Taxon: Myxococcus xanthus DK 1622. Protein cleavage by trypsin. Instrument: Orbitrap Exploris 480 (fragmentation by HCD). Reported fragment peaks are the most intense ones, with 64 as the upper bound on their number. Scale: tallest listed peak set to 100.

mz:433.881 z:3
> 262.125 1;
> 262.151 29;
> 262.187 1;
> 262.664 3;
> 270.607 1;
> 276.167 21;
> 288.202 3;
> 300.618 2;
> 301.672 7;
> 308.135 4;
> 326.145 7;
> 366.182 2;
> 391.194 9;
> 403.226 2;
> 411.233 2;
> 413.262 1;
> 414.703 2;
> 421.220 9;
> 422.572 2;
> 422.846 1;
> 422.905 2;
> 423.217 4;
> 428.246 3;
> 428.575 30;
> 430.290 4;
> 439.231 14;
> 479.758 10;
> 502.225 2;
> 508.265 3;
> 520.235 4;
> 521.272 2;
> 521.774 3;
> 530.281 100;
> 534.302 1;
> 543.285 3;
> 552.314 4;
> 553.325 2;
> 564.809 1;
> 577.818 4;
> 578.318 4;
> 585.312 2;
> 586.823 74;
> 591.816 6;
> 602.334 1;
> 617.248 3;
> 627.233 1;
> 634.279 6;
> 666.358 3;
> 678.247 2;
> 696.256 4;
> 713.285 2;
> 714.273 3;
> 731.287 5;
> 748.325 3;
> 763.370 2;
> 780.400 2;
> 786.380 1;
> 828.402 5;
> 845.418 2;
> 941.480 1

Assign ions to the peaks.
y2 276.167, y3 391.194, y4 520.235, y5 634.279, y6 748.325, b3 326.145, b4 439.231, b5 552.314, b6 666.358, b7 780.400, y4-H2O 502.225, y5-NH3 617.248, b3-H2O 308.135, b4-H2O 421.220, b5-H2O 534.302, b7-NH3 763.370, a4 411.233

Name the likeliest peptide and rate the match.
THSLINNEDTR
Estimated confidence: secure